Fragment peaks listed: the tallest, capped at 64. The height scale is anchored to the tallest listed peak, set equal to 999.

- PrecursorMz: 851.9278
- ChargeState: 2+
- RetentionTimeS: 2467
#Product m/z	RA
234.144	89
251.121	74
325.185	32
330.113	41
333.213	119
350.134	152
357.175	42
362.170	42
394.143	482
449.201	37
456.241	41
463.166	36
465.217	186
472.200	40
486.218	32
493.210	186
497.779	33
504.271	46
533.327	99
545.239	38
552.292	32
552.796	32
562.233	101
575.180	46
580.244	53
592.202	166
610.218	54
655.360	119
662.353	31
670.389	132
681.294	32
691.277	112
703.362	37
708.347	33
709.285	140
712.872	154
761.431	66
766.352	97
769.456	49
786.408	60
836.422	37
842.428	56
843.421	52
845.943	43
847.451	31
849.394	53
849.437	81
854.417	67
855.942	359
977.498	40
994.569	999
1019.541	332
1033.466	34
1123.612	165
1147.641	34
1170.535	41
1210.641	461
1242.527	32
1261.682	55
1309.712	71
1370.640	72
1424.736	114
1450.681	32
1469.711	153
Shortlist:
1. MFDVSEPQVHSIVSK | 0.99
Molecular formula: C75H119N19O24S; Mass error: +0.8 ppm; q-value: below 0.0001; Precursor neutral mass: 1701.841 Da
Peak labels:
m/z 234.144: y2
m/z 251.121: a2
m/z 325.185: PQV internal
m/z 333.213: y3
m/z 362.170: FDV internal
m/z 394.143: b3
m/z 449.201: FDVS internal
m/z 465.217: a4
m/z 493.210: b4
m/z 533.327: y5
m/z 562.233: b5-H2O
m/z 580.244: b5
m/z 655.360: y12++
m/z 670.389: y6
m/z 681.294: a6
m/z 691.277: b6-H2O
m/z 709.285: b6
m/z 712.872: y13++
m/z 769.456: y7
m/z 786.408: y14++
m/z 843.421: precursor-NH3++
m/z 994.569: y9
m/z 1033.466: b9
m/z 1123.612: y10
m/z 1170.535: b10
m/z 1210.641: y11
m/z 1309.712: y12
m/z 1370.640: b12
m/z 1424.736: y13
m/z 1469.711: b13

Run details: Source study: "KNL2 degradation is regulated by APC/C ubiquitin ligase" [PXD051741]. Organism(s): Arabidopsis thaliana. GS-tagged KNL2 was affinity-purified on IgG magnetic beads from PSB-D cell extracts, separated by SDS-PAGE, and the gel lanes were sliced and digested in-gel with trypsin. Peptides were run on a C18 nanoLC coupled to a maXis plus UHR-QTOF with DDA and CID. Peptides were generated by digestion with trypsin. The mass spectrometer used for acquisition was maXis.